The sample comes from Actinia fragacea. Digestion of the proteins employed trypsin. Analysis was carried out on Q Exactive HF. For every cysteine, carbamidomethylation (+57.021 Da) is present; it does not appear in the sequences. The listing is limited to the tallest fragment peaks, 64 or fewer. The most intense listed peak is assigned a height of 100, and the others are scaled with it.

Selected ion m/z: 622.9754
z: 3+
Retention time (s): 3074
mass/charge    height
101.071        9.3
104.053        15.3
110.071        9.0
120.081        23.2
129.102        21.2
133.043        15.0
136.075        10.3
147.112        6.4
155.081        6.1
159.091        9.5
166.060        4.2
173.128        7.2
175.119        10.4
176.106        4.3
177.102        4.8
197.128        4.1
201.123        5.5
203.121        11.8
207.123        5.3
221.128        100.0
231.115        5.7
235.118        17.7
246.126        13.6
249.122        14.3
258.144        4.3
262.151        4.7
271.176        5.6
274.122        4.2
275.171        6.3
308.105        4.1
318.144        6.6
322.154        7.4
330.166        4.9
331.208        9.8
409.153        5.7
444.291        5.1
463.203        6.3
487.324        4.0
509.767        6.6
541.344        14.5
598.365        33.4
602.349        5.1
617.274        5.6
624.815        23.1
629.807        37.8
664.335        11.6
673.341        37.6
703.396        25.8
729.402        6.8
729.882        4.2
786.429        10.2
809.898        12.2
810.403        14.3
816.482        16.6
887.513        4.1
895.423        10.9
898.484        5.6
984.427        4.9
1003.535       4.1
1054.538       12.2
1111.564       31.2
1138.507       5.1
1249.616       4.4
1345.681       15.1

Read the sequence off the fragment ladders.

Precursor neutral mass is 1865.904 Da (m/z 622.9754, charge state 3+).

y series, read from the C-terminus, starting from water plus a proton (19.018):
y1 175.119: +156.101 = R
y(n) 331.208: +156.089 = a gap that could be R, or G + V
y(n) 444.291: +113.083 = L/I
y(n) 541.344: +97.053 = P
y(n) 598.365: +57.021 = G
y(n) 729.402: +131.037 = M
y(n) 786.429: +57.027 = G
y(n) 1054.538: +268.109 = a gap that could be H + M
y(n) 1111.564: +57.026 = G
y(n) 1345.681: +234.117 = a gap that could be A + Y, or F + S, or H + P
Between the last y ion and the whole peptide (MH+): 521.23 = a stretch of undetermined residues

Stepping through the b ions from the N-terminus, beginning from a proton (1.007):
b2 249.122: +248.115 = a gap that could be F + T
b3 409.153: +160.031 = C(+57.02)
b(n) 984.427: +575.274 = a stretch of undetermined residues
b(n) 1138.507: +154.080 = a gap that could be G + P

From b 409.153, y 1345.681 and the neutral mass: 113.08 = L/I
From b 984.427, y 1054.538 and the neutral mass: 171.05 = a gap that could be G + N
From b 984.427, y 786.429 and the neutral mass: 97.06 = P

Together the steps give [248.115]CL[234.117]G[171.05]PGMGPL[156.089]R, with each open stretch written as its mass. Each L may be isoleucine.

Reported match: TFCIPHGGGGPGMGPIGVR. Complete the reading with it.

Gap 248.115 -> TF (248.116)
Gap 234.117 -> PH (234.112)
Gap 171.05 -> GGG (171.064)
Gap 156.089 -> GV (156.090)
Total: 1865.903 Da calculated, 1865.904 Da from the precursor.

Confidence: near certain
Peak labels:
175.119: y1
331.208: y3
444.291: y4
541.344: y5
271.176: y5^2
598.365: y6
729.402: y7
786.429: y8
1054.538: y12
1111.564: y13
624.815: y14^2
1345.681: y15
673.341: y15^2
729.882: y16^2
809.898: y17^2
249.122: b2
409.153: b3
984.427: b10
1138.507: b12
231.115: b2-H2O
221.128: a2
155.081: int GP
207.123: int PH-CO
235.118: int PH
246.126: int CI-CO
274.122: int CI
308.105: int FC
463.203: int PHGGGG
104.053: immonium M
110.071: immonium H
120.081: immonium F
133.043: immonium C(cam)
810.403: y17^2 isotope